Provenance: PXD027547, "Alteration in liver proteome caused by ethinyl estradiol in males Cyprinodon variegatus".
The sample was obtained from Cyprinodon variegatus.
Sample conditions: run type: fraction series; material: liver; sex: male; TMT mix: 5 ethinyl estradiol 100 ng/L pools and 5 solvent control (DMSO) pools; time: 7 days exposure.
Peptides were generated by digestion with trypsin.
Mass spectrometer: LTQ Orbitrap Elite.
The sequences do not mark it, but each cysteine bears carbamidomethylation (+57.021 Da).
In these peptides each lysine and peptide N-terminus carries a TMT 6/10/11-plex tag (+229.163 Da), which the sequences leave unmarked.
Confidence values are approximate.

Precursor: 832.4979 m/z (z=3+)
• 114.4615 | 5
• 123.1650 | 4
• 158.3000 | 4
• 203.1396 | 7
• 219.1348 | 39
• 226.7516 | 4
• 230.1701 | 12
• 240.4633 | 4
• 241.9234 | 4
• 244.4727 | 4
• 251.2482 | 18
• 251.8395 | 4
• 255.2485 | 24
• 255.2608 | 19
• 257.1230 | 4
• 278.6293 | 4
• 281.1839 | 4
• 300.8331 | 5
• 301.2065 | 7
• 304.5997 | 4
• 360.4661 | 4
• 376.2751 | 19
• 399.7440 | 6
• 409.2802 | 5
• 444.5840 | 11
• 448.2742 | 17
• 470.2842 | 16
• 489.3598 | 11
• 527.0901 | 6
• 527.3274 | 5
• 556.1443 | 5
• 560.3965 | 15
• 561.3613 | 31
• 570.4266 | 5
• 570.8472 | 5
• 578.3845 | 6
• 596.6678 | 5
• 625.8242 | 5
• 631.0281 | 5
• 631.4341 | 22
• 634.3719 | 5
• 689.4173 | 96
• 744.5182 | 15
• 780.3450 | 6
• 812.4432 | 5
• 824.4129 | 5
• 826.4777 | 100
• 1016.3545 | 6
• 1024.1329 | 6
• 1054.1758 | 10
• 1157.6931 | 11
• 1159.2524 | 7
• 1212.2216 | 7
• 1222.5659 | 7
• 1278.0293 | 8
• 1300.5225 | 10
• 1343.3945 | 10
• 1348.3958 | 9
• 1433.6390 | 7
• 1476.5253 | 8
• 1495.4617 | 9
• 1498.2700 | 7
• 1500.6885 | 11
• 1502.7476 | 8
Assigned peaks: 376.2751 is y1; 489.3598 is y2; 560.3965 is y3; 631.4341 is y4; 744.5182 is y5; 301.2065 is b1; 448.2742 is b2; 561.3613 is b3; 689.4173 is b4; 826.4777 is b5; 470.2842 is b6 2+; 634.3719 is b9 2+; 257.1230 is int QQ; 230.1701 is whole tag
Rank 1: AFLQHILSQQQDLLAAIK 99%
Modifications: only the fixed ones
Formula: C109[13C]8H193N27[15N]2O30
Calculated monoisotopic mass: 2494.4677 Da
Matched intensity: 49%
Cleavages seen: 12 of 17
Precursor neutral mass: 2494.472 Da
Order not shown by the fragments: L7-Q9, Q10-L13